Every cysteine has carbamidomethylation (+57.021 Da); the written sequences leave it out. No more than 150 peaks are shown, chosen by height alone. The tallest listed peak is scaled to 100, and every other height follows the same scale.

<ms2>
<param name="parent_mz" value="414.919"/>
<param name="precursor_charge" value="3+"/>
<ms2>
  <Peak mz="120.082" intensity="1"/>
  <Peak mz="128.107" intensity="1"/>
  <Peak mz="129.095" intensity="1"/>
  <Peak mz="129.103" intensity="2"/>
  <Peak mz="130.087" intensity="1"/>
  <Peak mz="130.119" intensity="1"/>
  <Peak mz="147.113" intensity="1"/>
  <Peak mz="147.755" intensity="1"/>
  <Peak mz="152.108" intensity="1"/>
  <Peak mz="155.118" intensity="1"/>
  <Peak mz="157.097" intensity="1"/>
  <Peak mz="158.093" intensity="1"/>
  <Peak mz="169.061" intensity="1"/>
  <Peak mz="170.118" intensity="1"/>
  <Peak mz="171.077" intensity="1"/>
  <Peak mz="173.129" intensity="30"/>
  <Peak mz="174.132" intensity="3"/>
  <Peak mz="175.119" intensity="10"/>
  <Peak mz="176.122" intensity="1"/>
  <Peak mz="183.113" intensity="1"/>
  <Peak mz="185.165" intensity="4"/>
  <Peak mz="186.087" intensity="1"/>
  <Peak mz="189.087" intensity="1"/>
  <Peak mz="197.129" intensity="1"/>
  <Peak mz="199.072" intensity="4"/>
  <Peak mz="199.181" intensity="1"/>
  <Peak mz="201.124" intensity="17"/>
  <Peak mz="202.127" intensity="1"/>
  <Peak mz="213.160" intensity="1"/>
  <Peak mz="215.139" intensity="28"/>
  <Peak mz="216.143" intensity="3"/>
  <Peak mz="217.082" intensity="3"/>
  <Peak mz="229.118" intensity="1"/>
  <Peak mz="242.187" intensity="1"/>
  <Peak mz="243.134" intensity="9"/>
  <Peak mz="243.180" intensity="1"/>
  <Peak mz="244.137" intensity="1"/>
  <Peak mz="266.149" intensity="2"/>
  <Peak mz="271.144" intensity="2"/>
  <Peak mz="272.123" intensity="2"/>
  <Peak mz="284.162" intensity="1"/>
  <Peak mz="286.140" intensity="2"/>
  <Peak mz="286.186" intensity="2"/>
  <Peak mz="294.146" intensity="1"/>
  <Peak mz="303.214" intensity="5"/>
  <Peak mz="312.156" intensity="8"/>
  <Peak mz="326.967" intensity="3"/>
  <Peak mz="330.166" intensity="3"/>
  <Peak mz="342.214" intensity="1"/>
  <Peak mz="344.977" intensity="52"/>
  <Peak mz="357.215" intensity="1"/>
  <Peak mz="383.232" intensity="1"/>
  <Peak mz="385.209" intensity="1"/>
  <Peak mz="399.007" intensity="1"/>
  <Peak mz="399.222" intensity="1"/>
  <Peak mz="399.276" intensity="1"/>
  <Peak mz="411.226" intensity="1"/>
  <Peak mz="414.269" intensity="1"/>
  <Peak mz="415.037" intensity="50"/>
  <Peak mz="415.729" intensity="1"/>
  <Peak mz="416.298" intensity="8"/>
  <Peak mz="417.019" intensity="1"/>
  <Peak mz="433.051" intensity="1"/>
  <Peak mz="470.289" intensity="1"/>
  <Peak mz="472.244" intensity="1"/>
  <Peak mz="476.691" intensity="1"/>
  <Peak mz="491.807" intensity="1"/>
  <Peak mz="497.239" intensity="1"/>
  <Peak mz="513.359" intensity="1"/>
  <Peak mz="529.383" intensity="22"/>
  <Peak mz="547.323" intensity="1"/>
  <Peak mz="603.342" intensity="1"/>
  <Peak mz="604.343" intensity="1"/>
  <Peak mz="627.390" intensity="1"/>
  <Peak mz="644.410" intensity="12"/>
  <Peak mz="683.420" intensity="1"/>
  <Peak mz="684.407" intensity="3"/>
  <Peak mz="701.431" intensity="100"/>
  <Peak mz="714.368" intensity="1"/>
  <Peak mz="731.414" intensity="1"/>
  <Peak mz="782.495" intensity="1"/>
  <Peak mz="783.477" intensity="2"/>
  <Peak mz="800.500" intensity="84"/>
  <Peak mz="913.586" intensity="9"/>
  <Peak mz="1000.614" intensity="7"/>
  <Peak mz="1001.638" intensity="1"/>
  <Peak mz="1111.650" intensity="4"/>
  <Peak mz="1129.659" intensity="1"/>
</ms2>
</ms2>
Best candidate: LESLVGDLIKR (99%)
Molecular formula: C55H99N15O17 | Monoisotopic mass: 1241.7343 Da | Share of listed intensity explained: 74% | Backbone bonds with an ion: 9 of 10 | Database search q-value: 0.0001 | Order taken from the database: none
Assignments: y1 at 175.119; y2 at 303.214; y4 at 529.383; y5 at 644.410; y6 at 701.431; y7 at 800.500; y8 at 913.586; y9 at 1000.614; y10 at 1129.659; b2 at 243.134; b3 at 330.166; b7 at 714.368; y1-NH3 at 158.093; y2-NH3 at 286.186; y3-NH3 at 399.276; y6-H2O at 683.420; y6-NH3 at 684.407; y6-H2O^2 at 342.214; y7-H2O at 782.495; y7-NH3 at 783.477; y9-H2O^2 at 491.807; y10-H2O at 1111.650; b3-H2O at 312.156; a2 at 215.139; int VG-CO at 129.103; int VG at 157.097; int SL-CO at 173.129; int SL-H2O at 183.113; int LV-CO at 185.165; int ES-CO at 189.087; int ES-H2O at 199.072; int SL at 201.124; int LV at 213.160; int ES at 217.082; int DL at 229.118; int IK at 242.187; int VGD at 272.123; int GDL at 286.140; int SLVG at 357.215; int LVGD at 385.209; int GDLI at 399.222; int SL-CO+i at 174.132; y1+i at 176.122; int SL+i at 202.127; a2+i at 216.143; b2+i at 244.137

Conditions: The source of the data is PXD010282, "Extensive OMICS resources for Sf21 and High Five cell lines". Species listed for the study: Spodoptera frugiperda and Trichoplusia ni. Conditions of this sample: strain: High Five; material: cells; extract: tryptic peptides, high pH reversed-phase prefractionated; method: MaxQuant Andromeda peak list, HCD FTMS. The proteins underwent trypsin digestion. Multiply charged fragments may be listed at their singly charged m/z, since the data were charge-deconvoluted.